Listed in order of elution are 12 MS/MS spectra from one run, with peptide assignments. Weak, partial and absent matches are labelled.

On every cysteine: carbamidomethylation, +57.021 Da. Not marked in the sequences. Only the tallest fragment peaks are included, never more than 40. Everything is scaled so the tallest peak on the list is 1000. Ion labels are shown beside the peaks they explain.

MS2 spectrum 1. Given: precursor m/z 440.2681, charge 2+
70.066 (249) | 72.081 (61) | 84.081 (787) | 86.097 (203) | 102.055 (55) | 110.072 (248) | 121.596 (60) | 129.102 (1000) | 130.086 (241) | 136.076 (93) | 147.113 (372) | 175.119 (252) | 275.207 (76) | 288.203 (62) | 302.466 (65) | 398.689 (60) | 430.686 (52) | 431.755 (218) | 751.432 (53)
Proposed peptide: no confident match

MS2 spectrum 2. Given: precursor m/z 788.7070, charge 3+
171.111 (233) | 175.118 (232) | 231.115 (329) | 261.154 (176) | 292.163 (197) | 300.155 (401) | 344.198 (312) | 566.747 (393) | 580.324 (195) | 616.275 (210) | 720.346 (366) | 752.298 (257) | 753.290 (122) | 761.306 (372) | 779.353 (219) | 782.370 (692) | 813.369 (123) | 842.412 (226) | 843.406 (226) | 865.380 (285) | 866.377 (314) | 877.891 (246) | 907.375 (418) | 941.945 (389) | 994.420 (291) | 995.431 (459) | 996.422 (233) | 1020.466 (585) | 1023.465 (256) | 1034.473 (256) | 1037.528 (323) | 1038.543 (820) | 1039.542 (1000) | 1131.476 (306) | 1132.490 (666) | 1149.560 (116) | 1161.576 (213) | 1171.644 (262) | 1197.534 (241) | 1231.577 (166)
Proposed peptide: not identified

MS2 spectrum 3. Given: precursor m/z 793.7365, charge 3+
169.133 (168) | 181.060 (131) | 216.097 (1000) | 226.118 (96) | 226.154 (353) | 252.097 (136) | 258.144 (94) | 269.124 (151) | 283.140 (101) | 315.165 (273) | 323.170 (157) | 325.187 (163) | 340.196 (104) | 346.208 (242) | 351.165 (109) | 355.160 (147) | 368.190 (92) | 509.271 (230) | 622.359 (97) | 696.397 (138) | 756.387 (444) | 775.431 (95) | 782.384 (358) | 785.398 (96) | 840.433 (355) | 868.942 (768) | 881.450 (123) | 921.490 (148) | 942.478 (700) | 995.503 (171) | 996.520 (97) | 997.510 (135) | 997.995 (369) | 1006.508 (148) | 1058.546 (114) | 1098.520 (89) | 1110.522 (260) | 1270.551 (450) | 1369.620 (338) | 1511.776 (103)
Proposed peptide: unassigned

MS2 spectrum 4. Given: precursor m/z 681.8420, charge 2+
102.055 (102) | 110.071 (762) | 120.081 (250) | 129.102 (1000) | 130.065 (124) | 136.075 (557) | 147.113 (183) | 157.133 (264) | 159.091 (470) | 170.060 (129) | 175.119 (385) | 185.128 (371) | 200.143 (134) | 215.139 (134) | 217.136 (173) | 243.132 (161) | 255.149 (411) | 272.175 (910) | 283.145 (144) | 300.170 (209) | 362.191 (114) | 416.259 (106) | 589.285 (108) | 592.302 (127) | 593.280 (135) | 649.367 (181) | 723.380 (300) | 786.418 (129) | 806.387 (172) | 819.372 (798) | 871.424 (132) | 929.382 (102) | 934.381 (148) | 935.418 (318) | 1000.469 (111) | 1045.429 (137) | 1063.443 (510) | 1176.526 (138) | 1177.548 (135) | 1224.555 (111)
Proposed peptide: no confident match

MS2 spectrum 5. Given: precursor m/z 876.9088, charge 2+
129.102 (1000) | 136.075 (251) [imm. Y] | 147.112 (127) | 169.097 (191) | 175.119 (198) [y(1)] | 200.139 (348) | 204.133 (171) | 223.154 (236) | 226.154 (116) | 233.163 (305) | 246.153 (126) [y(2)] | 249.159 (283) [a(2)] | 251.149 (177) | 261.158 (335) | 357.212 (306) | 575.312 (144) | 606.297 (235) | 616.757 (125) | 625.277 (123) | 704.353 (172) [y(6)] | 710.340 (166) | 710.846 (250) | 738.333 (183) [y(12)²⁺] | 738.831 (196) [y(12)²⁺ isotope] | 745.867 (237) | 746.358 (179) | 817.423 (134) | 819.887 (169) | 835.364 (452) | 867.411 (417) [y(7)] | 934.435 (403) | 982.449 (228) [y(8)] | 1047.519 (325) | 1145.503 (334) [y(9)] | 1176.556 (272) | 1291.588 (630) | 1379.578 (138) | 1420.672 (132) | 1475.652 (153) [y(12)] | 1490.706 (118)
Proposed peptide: YLSDKYDYDITEAR picked at isotope +1 (prob. 90%)
Chemical formula: C78H114N18O28; Intensity explained: 25%
Probably co-isolated: IFAKDELVNDYNGPR, 2+, precursor 875.94. Ions: b(2) 261.158, b(5) 575.312, y(5) 606.297, y(7) 835.364, y(8) 934.435, y(9) 1047.519, y(10) 1176.556, y(11) 1291.588, y(13) 1490.706

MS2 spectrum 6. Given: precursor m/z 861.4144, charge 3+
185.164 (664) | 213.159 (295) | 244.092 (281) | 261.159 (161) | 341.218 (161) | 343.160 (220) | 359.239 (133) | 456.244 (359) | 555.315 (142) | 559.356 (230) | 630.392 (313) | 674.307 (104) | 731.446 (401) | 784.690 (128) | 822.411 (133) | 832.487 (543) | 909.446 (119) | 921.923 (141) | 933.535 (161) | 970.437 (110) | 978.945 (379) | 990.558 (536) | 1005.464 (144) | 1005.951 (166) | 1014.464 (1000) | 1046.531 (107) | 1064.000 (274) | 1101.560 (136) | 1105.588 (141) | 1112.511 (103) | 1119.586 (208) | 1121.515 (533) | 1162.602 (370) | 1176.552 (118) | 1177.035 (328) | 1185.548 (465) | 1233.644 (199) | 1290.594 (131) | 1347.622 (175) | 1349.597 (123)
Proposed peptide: no peptide assigned

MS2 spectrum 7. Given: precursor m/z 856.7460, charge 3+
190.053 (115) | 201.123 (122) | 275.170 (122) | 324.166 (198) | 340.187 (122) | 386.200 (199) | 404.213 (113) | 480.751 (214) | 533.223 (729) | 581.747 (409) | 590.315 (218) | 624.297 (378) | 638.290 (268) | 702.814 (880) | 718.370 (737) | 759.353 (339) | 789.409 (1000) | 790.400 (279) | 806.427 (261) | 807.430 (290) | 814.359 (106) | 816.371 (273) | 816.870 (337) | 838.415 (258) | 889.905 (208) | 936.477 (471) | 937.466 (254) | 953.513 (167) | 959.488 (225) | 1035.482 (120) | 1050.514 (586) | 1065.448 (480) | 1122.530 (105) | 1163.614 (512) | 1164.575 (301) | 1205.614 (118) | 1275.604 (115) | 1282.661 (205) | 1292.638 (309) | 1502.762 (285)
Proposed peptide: no peptide assigned

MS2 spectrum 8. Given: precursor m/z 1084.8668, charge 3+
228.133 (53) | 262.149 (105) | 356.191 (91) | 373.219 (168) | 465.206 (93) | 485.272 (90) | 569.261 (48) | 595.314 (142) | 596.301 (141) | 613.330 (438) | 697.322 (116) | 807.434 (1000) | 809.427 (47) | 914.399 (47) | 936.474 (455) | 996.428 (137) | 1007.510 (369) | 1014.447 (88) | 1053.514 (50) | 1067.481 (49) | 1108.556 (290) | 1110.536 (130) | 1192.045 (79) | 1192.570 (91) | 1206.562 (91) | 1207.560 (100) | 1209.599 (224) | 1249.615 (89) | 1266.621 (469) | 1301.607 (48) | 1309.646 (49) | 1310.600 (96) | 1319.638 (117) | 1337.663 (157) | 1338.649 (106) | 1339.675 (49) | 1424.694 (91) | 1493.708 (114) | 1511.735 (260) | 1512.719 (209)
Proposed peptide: unassigned

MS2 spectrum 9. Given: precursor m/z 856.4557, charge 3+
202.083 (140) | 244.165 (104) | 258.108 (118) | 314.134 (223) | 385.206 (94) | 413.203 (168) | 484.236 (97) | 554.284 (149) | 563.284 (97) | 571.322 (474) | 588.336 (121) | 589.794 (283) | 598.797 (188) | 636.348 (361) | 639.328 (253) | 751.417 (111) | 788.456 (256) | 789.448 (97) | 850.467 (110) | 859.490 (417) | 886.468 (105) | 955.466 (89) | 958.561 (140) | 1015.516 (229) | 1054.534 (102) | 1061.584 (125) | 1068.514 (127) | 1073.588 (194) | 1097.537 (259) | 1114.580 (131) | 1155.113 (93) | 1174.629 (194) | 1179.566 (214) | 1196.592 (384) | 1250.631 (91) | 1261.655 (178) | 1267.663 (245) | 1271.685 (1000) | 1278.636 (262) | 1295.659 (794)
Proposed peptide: no peptide assigned
A peptide near this m/z would explain some peaks: QESTPPRETVAVPTDVASLEAAVAK, 3+, precursor 856.12. Ions: b(2) 258.108, y(6) 588.336, y(8) 788.456, y(9) 859.490, y(10) 958.561, y(11) 1073.588, y(12) 1174.629, b(11) 1196.592, y(13) 1271.685, b(12) 1295.659

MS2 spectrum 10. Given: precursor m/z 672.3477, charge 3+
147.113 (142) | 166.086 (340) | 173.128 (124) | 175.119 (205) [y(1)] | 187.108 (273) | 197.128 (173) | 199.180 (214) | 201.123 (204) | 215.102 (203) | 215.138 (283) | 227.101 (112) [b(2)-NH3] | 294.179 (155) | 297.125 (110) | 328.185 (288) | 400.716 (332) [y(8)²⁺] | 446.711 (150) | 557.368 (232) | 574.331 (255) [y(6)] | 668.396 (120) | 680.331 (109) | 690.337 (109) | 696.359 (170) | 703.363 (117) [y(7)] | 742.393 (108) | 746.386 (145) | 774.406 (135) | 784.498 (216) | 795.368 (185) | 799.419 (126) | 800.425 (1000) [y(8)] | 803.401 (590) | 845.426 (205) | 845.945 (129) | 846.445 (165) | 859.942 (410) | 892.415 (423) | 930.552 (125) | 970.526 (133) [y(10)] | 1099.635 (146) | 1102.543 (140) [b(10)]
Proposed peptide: DKEPVFEVTGLPESVAAAR (prob. 90%)
Chemical formula: C89H143N23O30; Intensity explained: 26%; Protein match: RING-type domain-containing protein (A0A7M7HCY7)

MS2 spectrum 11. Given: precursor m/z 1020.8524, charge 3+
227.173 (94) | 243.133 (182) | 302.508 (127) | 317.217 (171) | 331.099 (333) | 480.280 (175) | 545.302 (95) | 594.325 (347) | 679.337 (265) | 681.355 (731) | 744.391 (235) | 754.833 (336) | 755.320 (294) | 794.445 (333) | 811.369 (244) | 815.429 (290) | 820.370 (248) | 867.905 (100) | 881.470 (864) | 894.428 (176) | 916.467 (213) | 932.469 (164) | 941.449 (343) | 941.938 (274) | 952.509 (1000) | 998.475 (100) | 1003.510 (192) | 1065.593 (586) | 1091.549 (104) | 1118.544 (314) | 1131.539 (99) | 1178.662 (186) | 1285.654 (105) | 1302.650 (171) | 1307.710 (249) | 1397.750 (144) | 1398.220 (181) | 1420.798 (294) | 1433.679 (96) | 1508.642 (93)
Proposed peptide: not identified
A peptide near this m/z would explain some peaks: ELHDAISGAGTDEETIIEILASLSNYGIK, 3+, precursor 1020.52. Ions: b(2) 243.133, y(3) 317.217, y(4) 480.280, y(5) 594.325, b(6) 679.337, y(6) 681.355, y(7) 794.445, y(8) 881.470, b(9) 894.428, y(9) 952.509, y(10) 1065.593, y(13) 1420.798

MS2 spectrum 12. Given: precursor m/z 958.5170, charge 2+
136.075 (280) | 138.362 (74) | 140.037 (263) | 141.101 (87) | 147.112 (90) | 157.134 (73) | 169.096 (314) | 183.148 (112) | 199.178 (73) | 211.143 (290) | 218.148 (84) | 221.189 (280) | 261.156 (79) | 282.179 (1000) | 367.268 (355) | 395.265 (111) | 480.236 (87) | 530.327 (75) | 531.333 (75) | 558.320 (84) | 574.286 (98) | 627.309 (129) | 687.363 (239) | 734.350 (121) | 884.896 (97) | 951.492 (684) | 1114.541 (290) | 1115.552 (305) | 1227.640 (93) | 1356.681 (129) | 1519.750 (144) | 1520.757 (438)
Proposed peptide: none found
A peptide near this m/z would explain some peaks: LPAIYEIYPNLFFDAK, 2+, precursor 957.50. Ions: y(1) 147.112, b(2) 211.143, y(2) 218.148, b(3) 282.179, b(4) 395.265, y(5) 627.309, y(8) 951.492, y(10) 1227.640, y(11) 1356.681, y(12) 1519.750

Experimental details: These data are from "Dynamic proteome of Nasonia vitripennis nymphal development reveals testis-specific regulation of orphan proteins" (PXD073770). The sample was sourced from Nasonia vitripennis. Enzymatic digestion was performed using trypsin. Instrument used: Q Exactive HF.